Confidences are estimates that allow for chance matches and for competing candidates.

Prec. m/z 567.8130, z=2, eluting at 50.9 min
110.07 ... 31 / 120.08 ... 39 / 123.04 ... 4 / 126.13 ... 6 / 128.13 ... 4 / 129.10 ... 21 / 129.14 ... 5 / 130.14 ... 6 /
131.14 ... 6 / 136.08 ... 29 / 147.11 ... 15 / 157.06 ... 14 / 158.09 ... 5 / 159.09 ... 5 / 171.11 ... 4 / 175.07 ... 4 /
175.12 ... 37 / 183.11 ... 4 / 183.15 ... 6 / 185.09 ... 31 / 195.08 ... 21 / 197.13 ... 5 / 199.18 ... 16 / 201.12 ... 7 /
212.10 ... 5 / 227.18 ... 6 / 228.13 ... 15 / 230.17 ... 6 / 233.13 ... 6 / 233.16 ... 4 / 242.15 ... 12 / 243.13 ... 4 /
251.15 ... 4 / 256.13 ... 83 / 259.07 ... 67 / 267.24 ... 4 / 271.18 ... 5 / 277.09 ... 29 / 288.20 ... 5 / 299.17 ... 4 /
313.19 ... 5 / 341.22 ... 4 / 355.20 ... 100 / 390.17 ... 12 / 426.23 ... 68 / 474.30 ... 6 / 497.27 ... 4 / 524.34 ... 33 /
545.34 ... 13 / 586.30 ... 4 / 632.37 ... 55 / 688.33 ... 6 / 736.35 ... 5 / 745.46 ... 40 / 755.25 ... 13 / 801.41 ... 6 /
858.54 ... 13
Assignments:
m/z 259.07: b2-H2O
m/z 632.37: y6
m/z 745.46: y7
m/z 175.12: y1
m/z 277.09: b2
m/z 545.34: y5
m/z 858.54: y8
m/z 390.17: b3
m/z 474.30: y4
m/z 288.20: y2
m/z 158.09: y1-NH3
m/z 271.18: y2-NH3
Putative peptide: [+42.0106]-SM[+15.9949]ILSASVIR, 99%
Modified residues: acetylation on the N-terminus and oxidation on M2; Elemental formula: C48H87N13O16S; Error: +0.0 ppm; Bonds covered: 7 of 9; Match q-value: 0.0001; From protein: Vesicle-trafficking protein SEC22a (SEC22A, Q96IW7); Position in protein: 2-11; Species: Homo sapiens; Neutral mass: 1133.611 Da

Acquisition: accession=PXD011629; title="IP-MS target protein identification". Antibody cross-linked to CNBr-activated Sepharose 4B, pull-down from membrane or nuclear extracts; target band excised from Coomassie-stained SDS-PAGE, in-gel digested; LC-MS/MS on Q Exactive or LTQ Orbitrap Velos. The protease used was trypsin. Fragmentation was carried out by HCD.